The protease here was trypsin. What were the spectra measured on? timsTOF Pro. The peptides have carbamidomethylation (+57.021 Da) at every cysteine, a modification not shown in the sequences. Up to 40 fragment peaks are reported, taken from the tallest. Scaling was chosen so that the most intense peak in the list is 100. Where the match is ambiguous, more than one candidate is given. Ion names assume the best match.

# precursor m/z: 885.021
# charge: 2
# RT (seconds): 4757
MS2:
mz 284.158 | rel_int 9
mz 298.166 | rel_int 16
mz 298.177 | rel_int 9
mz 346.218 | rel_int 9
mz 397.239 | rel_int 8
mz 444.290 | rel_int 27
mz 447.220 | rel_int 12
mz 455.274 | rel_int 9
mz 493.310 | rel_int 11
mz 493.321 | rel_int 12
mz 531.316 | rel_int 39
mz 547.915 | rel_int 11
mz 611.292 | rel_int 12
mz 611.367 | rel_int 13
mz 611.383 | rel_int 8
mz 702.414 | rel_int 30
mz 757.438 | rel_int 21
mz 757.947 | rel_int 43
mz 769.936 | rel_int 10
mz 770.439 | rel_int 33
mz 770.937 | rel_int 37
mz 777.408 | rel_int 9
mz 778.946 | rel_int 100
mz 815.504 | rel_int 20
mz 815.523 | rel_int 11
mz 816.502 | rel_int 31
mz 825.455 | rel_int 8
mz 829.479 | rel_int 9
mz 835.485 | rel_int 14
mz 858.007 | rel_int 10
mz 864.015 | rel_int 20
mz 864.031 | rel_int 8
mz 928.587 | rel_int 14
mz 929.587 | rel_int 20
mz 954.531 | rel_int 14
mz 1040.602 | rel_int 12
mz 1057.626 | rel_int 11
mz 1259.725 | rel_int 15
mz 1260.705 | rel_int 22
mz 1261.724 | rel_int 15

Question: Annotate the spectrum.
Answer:
397.239	b4
444.290	y4
531.316	y5
611.367	b11-NH3²⁺
611.383	b6
702.414	y6
769.936	y14-H2O²⁺
770.439	y14-NH3²⁺
770.937	y14-NH3²⁺ M+1
778.946	y14²⁺
815.504	y7
835.485	y15²⁺
928.587	y8
954.531	b9
1040.602	y9-NH3
1057.626	y9
1259.725	y11

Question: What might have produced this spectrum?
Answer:
- VLPSITTEILK[Carbamyl]SVVAR 0.90

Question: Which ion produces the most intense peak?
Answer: It is y14²⁺ at m/z 778.946: the last 14 residues (PSITTEILKSVVAR), charge 2+.

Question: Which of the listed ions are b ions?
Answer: b4, b6 and b9.

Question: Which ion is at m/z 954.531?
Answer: The m/z 954.531 peak is b9, meaning the first 9 residues (VLPSITTEI), charge 1+.

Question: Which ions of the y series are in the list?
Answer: y4, y5, y6, y7, y8, y9, y11, y14 and y15.